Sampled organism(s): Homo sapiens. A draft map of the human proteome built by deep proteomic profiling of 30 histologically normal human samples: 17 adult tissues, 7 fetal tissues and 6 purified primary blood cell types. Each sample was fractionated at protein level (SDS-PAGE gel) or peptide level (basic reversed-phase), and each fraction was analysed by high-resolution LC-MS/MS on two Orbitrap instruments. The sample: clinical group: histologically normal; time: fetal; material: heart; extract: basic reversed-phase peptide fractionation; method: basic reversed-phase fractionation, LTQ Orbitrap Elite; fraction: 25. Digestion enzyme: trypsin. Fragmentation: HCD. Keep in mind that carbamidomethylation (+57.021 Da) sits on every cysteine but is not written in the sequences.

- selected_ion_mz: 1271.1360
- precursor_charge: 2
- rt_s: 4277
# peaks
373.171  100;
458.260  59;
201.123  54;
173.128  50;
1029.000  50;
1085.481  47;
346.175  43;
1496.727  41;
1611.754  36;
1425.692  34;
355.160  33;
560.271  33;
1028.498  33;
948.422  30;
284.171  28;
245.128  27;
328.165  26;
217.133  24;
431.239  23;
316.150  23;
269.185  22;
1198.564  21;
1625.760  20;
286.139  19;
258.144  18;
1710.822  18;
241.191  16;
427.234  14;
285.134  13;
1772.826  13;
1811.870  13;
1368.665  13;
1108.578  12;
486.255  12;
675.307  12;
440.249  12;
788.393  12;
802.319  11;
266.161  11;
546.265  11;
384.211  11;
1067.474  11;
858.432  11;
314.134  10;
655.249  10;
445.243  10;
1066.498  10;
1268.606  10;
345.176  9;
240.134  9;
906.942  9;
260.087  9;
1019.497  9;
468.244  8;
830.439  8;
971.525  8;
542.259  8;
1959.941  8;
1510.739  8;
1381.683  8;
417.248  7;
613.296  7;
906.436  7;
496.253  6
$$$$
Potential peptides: {"SLDGIPFTVDAGGLIHCIEDFHK": "99%"}
Theoretical neutral mass: 2540.2370 Da | Error: +8.1 ppm | From protein: Lipoma-preferred partner (LPP, Q93052) | Position in protein: 508-530 | Organism: Homo sapiens | Measured neutral mass: 2540.257 Da | Order not shown by the fragments: S1-L2, P6-F7, G13-L14, H22-K23
Fragment annotation: 373.171 = b4; 458.260 = a5; 201.123 = b2; 173.128 = a2; 1029.000 = y18^2 iso1; 1085.481 = y8; 346.175 = internal-PFT; 1496.727 = y13; 1611.754 = y14; 1425.692 = y12; 355.160 = b4-H2O; 560.271 = internal-PFTVD; 1028.498 = y18^2; 948.422 = y7; 284.171 = y2; 245.128 = internal-PF; 328.165 = internal-PFT-H2O; 217.133 = internal-PF-CO; 431.239 = y3; 316.150 = b3; 1198.564 = y9; 286.139 = internal-LDG; 1710.822 = y15; 285.134 = internal-FH; 1811.870 = y16; 1368.665 = y11; 486.255 = b5; 675.307 = y5; 788.393 = y6; 266.161 = y2-H2O; 546.265 = y4; 1067.474 = y8-H2O; 445.243 = internal-PFTV; 345.176 = a4; 906.942 = y16^2 iso1; 1019.497 = y18-H2O^2; 468.244 = b5-H2O; 906.436 = y16^2